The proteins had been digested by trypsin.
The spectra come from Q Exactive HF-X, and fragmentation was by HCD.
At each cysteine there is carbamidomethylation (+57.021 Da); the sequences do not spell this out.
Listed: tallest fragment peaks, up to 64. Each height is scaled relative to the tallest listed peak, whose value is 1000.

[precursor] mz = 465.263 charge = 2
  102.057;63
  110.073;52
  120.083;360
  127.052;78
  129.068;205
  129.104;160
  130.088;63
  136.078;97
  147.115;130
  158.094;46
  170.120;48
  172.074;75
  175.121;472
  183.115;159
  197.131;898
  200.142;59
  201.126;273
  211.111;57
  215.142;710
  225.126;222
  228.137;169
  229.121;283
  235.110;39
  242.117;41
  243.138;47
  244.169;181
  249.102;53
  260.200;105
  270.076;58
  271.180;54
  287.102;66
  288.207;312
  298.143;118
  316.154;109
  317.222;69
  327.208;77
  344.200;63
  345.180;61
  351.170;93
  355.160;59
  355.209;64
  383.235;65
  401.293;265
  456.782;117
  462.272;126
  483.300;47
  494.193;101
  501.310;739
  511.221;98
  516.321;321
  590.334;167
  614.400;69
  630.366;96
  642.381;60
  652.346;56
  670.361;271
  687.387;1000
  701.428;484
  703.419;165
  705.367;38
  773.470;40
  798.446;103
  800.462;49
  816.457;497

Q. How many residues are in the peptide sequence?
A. 8 residues long.

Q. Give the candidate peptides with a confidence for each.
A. EIGNDLIR
ID confidence: very high
Other candidates: none

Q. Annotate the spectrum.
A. 175.121 [y1] | 288.207 [y2] | 401.293 [y3] | 516.321 [y4] | 630.366 [y5] | 687.387 [y6] | 344.200 [y6++] | 243.138 [b2] | 158.094 [y1-NH3] | 271.180 [y2-NH3] | 670.361 [y6-NH3] | 225.126 [b2-H2O] | 511.221 [b5-H2O] | 102.057 [a1] | 215.142 [a2] | 287.102 [int(GND)]
Probable second peptide in the scan: IDSLPSGLK/2 at m/z 465.28, with 147.115 [y1] | 229.121 [b2] | 260.200 [y2] | 316.154 [b3] | 317.222 [y3] | 501.310 [y5] | 614.400 [y6] | 701.428 [y7] | 816.457 [y8]